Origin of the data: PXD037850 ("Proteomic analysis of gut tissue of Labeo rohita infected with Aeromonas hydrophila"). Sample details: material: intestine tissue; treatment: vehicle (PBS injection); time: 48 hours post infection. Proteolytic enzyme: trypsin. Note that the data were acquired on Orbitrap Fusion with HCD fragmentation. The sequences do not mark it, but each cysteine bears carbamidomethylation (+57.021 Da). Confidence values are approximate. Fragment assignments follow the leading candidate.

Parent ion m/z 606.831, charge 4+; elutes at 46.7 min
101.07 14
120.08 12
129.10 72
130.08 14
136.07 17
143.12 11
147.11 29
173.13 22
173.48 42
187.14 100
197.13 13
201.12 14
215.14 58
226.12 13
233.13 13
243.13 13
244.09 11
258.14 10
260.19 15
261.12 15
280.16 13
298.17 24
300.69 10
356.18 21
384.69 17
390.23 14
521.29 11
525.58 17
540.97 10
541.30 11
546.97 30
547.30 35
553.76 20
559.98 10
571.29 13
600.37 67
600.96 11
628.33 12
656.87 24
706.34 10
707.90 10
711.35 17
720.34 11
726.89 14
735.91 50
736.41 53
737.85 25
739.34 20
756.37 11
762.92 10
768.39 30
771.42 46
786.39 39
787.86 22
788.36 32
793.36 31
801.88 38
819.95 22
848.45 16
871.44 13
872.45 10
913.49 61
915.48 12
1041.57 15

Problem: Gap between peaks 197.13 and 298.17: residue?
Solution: The gap is 101.04, which matches threonine (T), residue mass 101.05.

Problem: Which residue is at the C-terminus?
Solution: Lysine, symbol K.

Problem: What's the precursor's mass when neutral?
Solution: With 1.00728 as the proton mass, (m/z − 1.00728) × 4 = 2423.295 Da.

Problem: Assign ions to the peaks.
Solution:
ion	m/z
y1-H2O	129.10
y1-NH3	130.08
y1	147.11
b2	197.13
internal-GPA	226.12
b3-H2O	280.16
b3	298.17
y5^2+	300.69
y3	390.23
y9^2+	521.29
y16^3+	546.97
y16^3+ isotope	547.30
y5	600.37
b7	628.33
y12^2+	656.87
y14-H2O^2+	726.89
y14^2+	735.91
y14^2+ isotope	736.41
y15-NH3^2+	762.92
b9-H2O	768.39
y15^2+	771.42
b9	786.39
y16^2+	819.95
y8	913.49

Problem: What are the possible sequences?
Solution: VPTVSSGTGPAGTTAVKPTDPLKDK - almost certain, 99%

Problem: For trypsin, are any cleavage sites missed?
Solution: 1 in total, after K23.

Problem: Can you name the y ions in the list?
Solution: y1, y3, y5, y8, y9, y12, y14, y15 and y16.

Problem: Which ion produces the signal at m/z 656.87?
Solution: m/z 656.87 corresponds to y12^2+, i.e. the last 12 residues (TAVKPTDPLKDK), charge 2+.